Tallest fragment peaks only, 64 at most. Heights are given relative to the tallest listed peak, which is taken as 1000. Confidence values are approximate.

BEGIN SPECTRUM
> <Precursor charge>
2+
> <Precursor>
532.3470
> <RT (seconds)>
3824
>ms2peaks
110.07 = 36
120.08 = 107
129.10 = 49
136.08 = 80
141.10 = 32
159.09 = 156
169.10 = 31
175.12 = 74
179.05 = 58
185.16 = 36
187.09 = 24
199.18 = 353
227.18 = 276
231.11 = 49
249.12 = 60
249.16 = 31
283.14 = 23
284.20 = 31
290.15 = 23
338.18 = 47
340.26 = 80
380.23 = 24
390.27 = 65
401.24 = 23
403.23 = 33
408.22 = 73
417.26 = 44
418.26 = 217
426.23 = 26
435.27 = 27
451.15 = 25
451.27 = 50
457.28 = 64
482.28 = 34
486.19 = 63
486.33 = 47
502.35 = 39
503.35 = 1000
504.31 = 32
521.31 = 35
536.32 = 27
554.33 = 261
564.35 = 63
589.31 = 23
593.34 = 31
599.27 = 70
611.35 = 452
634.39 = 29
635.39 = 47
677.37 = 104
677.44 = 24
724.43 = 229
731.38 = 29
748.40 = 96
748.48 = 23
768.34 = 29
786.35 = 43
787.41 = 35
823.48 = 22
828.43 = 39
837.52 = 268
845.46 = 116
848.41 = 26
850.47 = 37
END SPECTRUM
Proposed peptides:
  LILLGPPGVGK, confident
PTMs: none | Explained intensity: 37% | Cleavages seen: 5 of 10 | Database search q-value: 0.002 | Precursor neutral mass: 1062.679 Da
Explained peaks:
m/z 611.35: y(7)+
m/z 199.18: a(2)+
m/z 227.18: b(2)+
m/z 837.52: y(9)+
m/z 554.33: y(6)+
m/z 724.43: y(8)+
m/z 340.26: b(3)+
m/z 408.22: PPGVG internal
m/z 457.28: y(5)+
m/z 129.10: y(1)-H2O+
m/z 284.20: LLG internal
Likely co-fragmented peptide: LSHILLAPANQFLR, charge 3, m/z 531.65; its peaks: y(1)+ 175.12, b(3)+ 338.18, y(3)+ 435.27, b(4)+ 451.27, b(5)+ 564.35, y(5)+ 677.37, b(6)+ 677.44, b(7)+ 748.48, y(7)+ 845.46

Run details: Enzyme used for proteolysis: trypsin. Which instrument? Orbitrap Exploris 480.